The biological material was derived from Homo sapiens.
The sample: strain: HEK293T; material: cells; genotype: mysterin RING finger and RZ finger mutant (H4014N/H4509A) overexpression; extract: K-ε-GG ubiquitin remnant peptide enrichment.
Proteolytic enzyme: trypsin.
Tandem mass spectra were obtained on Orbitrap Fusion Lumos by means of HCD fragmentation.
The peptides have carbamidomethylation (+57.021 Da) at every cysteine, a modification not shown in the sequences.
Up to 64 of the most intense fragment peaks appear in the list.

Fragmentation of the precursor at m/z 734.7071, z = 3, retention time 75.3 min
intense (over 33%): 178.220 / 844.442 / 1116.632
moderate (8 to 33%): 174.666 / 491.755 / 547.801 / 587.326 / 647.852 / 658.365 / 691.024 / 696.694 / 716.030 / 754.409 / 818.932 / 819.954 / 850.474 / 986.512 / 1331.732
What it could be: {"[-17.0265]-QPDK[+114.0429]ENVSLLHWAAINNR": "90%"}
Molecular formula: C96H148N30O30; Precursor error: +0.8 ppm; Intensity explained: 37%; Bond coverage: 7 of 17; From protein: Palmitoyltransferase ZDHHC13 (ZDHHC13, Q8IUH4); Protein positions: 77-94; Protein's organism: Homo sapiens; Order not shown by the fragments: Q1-K4, N6-V7, S8-L9, L10-H11, A14-R18
Identified fragments: 547.801: y9²⁺; 587.326: y5; 647.852: y11²⁺; 658.365: y6; 754.409: y13²⁺; 818.932: y14²⁺; 844.442: y7